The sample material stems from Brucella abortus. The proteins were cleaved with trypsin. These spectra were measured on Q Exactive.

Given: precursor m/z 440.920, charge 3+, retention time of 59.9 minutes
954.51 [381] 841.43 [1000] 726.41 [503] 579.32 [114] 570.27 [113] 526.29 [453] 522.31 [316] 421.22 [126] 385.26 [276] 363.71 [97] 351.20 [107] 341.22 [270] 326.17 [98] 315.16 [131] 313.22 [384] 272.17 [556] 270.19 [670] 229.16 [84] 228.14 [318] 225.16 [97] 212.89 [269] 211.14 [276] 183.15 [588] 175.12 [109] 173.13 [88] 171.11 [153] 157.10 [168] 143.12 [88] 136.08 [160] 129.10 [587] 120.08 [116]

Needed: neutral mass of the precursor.
Subtract 1.00728 from the m/z and multiply the result by 3: 1319.738 Da.

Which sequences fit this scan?
1) GVIPLDGFHIPR 0.99

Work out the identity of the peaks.
175.12 is y1, 272.17 is y2, 385.26 is y3, 522.31 is y4, 726.41 is y6, 363.71 is y6++, 841.43 is y7, 421.22 is y7++, 954.51 is y8, 526.29 is y9++, 351.20 is y9+++, 157.10 is b2, 129.10 is a2, 183.15 is int IP-CO, 211.14 is int IP, 326.17 is int PLD, 120.08 is imm F